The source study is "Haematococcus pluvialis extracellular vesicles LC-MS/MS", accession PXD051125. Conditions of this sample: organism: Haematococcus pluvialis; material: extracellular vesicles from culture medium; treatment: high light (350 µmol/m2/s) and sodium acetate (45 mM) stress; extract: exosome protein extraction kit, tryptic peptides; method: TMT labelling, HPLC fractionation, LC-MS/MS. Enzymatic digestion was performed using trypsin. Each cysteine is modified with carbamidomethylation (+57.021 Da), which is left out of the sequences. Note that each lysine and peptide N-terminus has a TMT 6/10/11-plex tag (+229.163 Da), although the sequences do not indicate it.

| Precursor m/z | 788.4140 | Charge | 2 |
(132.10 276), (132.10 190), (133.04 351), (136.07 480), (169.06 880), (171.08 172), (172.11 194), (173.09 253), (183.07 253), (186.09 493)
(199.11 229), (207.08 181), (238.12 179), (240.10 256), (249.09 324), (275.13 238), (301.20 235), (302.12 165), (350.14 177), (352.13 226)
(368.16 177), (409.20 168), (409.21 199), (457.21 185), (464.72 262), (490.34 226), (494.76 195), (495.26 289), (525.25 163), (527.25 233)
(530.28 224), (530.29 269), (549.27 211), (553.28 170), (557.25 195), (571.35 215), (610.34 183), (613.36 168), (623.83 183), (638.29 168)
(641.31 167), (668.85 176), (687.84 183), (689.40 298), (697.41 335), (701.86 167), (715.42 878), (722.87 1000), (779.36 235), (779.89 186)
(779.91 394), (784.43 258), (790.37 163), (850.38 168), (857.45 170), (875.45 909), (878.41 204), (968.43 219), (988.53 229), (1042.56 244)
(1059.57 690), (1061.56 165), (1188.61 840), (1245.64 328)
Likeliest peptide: ALEATCLAEGQAL (99%)
Formula: C64[13C]4H115N16[15N]O23S | Theoretical neutral mass: 1574.8177 Da | Bonds covered: 7 of 12 | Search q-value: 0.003 | Precursor neutral mass: 1574.813 Da | Residues the ladder does not order: A1-T5, Q11-A12
Labelled peaks: 132.10 = y1; 715.42 = b5; 875.45 = b6; 988.53 = b7; 1059.57 = b8; 1188.61 = b9; 1245.64 = b10; 697.41 = b5-18; 779.91 = precursor-17(2+); 133.04 = imm(C(cam))